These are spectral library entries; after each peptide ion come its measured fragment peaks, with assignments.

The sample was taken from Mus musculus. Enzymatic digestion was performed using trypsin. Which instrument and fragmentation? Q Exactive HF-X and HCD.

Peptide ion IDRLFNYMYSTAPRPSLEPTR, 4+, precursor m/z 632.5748
175.119 12 y1
177.102 4
178.086 1
185.165 1
187.144 1
197.128 2
205.097 2
219.113 2
223.108 3
233.165 3
237.135 3
267.116 6
316.128 4
356.193 5 y3-NH3
373.220 16 y3
385.219 3 b3
397.186 3
439.231 9
447.745 11
461.742 4 b7++
480.750 4
518.283 4 y9-NH3++
526.796 18 y9++
562.315 11 y10++
612.838 25 y11++
656.354 71 y12++
737.886 100 y13++
759.414 27 b6
803.405 21 y14++
809.393 5
894.482 19 a7
922.478 37 b7
939.490 5
950.439 2
1025.521 8 a8
1035.557 6 y9-NH3
1036.546 5
1053.518 20 b8
1102.549 6
1104.538 1
1153.503 1
1188.574 1
1216.580 2 b9
1233.583 1
Posterior probability: 99%